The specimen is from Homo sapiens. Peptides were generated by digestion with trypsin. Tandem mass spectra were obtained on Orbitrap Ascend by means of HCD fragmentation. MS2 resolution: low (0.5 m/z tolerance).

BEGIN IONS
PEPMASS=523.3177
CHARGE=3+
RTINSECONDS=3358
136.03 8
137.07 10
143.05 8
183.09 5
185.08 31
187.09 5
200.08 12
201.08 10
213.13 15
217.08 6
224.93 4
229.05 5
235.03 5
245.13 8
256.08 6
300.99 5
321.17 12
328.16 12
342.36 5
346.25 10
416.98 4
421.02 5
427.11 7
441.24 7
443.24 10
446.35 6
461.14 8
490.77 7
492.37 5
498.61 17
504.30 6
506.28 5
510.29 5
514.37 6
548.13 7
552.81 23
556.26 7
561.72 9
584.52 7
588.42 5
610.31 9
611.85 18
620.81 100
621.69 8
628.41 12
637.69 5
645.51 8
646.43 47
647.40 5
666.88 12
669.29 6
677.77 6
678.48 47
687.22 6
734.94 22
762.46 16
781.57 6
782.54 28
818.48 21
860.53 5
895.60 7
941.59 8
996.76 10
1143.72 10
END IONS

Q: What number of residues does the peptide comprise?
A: Number of residues: 13.

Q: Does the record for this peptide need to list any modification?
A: Yes. On the peptide: a heavy SILAC label on K8, a heavy SILAC label on R12 and a heavy SILAC label on K13.

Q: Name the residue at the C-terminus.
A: The residue is lysine (K).

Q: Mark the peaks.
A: 620.81: y10(2+), 646.43: y5, 678.48: y11(2+), 185.08: a2, 782.54: y6, 734.94: y12(2+), 611.85: y10-H2O(2+), 213.13: b2, 328.16: b3, 321.17: y2, 628.41: y5-H2O, 996.76: y8, 1143.72: y9, 137.07: y1-H2O, 895.60: y7, 510.29: b9(2+), 647.40: y5 M+1

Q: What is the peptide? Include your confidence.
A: {"VLDPFTIK[Label:13C(6)15N(2)]PLDR[Label:13C(6)15N(4)]K[Label:13C(6)15N(2)]": 0.99}

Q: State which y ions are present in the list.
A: y2, y5, y6, y7, y8, y9, y10, y11 and y12.

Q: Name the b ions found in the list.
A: b2, b3 and b9.

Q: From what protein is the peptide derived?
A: Transketolase (TKT, P29401), residues 531 to 543.